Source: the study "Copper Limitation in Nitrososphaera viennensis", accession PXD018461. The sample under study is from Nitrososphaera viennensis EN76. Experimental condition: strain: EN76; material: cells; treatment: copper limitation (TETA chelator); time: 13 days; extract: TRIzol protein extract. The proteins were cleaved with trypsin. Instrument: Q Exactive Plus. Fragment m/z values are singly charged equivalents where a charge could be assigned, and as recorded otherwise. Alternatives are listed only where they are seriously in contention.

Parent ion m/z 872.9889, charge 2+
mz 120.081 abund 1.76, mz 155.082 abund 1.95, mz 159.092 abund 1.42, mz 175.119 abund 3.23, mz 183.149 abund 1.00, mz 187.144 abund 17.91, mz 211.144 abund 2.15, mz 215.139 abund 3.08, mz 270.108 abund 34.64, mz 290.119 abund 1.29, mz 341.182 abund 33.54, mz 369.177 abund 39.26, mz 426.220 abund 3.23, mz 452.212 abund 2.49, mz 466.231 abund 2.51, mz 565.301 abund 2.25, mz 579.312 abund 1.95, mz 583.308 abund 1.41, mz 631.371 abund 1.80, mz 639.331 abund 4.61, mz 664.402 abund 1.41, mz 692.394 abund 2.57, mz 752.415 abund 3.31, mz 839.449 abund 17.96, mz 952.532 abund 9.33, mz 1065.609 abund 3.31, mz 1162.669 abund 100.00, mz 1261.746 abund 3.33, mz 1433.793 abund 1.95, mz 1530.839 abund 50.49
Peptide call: TIPGDVPLLSINVGGHR
How sure: 0.99
Mods: none
Chemical formula: C77H129N23O23
Precursor mass error: +0.0 ppm
Cleavages seen: 11 of 16
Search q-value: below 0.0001
Source protein: NAD kinase (nadK, A0A060HKV2)
Location: 86-102
Precursor neutral mass: 1743.963 Da
Stretches of unproven order: T1-I2, P3-D5, N12-V13
Annotation:
internal-PG	155.08
y1	175.12
internal-IP-CO	183.15
a2	187.14
internal-IP	211.14
b2	215.14
internal-PGD	270.11
internal-PGDV	369.18
y4	426.22
b5-H2O	466.23
b6-H2O	565.30
internal-PGDVPL	579.31
b6	583.31
y12 2+	631.37
y6	639.33
y7	752.42
y8	839.45
y9	952.53
y10	1065.61
y11	1162.67
y12	1261.75
b15	1433.79
y15	1530.84